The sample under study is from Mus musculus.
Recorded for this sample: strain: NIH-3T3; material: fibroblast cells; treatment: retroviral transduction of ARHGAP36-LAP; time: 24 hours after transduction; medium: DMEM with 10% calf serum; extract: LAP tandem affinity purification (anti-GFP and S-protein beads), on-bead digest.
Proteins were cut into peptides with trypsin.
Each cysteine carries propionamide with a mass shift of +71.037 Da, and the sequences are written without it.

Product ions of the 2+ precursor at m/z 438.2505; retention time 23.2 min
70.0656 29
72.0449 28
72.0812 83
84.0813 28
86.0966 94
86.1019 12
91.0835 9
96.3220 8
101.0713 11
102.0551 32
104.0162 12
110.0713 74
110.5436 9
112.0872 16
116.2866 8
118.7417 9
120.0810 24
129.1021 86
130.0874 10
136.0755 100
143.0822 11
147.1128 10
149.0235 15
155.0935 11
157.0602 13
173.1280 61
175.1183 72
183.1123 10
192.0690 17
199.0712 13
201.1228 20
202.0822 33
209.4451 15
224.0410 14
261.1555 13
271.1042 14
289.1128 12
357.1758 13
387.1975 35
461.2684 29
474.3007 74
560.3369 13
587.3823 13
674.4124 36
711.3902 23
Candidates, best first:
* SNSITVVR: 98%
Modified residues: none
Precursor error: -0.9 ppm
Matched intensity: 35%
Backbone bonds with an ion: 4 of 7
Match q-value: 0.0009
Precursor neutral mass: 874.486 Da
Assignments:
m/z 175.1183: y1 +R
m/z 474.3007: y4 +TVV
m/z 587.3823: y5 +I
m/z 674.4124: y6 +S
m/z 202.0822: b2 +SN
m/z 289.1128: b3 +S
m/z 271.1042: b3-H2O
m/z 72.0812: imm. V
m/z 86.0966: imm. L/I
m/z 112.0872: imm. R-NH3